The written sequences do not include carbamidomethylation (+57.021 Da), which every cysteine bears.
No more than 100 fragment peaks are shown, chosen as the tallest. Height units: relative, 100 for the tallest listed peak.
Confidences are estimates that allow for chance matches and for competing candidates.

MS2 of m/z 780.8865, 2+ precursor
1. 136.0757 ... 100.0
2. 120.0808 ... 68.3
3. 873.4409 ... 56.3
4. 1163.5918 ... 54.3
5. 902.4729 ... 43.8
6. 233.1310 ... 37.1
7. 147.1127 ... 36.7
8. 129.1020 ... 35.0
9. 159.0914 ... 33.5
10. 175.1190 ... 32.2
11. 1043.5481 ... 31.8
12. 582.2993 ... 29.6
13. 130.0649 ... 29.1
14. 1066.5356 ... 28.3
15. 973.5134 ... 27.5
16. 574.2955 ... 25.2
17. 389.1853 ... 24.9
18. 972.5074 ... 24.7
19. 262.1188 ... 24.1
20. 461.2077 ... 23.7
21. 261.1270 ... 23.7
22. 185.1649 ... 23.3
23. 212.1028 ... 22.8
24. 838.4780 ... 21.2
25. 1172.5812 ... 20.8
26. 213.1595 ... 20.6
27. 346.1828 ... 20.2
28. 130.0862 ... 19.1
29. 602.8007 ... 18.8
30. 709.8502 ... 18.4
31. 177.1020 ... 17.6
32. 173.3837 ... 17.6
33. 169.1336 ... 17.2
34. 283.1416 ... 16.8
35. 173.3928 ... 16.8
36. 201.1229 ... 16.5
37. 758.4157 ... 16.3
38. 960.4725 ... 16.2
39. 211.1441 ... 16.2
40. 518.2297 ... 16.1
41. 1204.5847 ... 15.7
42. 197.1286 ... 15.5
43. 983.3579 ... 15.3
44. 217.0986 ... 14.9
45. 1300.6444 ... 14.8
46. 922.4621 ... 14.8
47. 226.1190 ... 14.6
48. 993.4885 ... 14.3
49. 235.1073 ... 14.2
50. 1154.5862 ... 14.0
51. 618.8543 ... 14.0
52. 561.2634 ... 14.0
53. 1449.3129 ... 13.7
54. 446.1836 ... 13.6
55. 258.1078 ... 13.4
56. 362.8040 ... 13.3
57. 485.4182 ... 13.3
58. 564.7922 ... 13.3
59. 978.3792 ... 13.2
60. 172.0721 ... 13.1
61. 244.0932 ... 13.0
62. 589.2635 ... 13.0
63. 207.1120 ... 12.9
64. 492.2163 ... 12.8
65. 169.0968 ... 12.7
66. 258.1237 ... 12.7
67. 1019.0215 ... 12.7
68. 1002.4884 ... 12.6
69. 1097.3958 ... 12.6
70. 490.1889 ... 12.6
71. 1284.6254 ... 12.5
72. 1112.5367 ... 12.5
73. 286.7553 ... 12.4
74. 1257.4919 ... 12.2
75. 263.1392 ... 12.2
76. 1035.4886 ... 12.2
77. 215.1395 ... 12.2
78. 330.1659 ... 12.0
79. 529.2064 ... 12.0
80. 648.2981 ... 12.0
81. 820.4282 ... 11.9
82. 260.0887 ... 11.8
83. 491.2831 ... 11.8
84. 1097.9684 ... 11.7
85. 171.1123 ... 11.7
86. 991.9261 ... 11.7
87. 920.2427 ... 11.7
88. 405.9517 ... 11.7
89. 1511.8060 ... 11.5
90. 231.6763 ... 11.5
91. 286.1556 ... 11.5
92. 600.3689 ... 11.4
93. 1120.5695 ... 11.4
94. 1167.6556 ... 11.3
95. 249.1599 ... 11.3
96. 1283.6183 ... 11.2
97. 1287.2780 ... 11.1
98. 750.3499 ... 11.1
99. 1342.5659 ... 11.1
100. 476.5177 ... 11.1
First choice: M[+15.9949]LQEAVDALIDNGR
Estimated confidence: 0.99
Theoretical neutral mass: 1559.7614 Da | Precursor mass error: -1.9 ppm | Share of listed intensity explained: 24% | Cleavages seen: 10 of 13 | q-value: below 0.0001 | Precursor neutral mass: 1559.758 Da
Peak annotations:
y1 175.1190
b2-64 197.1286
a2 233.1310
b2 261.1270
y3 346.1828
b3 389.1853
y4 461.2077
b4 518.2297
y5 574.2955
b5 589.2635
y7 758.4157
y8 873.4409
y9 972.5074
y9 isotope 973.5134
y10 1043.5481
y11-18 1154.5862
y11 1172.5812
y12-17 1283.6183
y12-17 isotope 1284.6254
y12 1300.6444

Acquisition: The sample: organism: human gut microbiota; material: fecal microbes (stool). The digest was prepared with trypsin. Fragmentation by HCD; spectra measured on Orbitrap Fusion.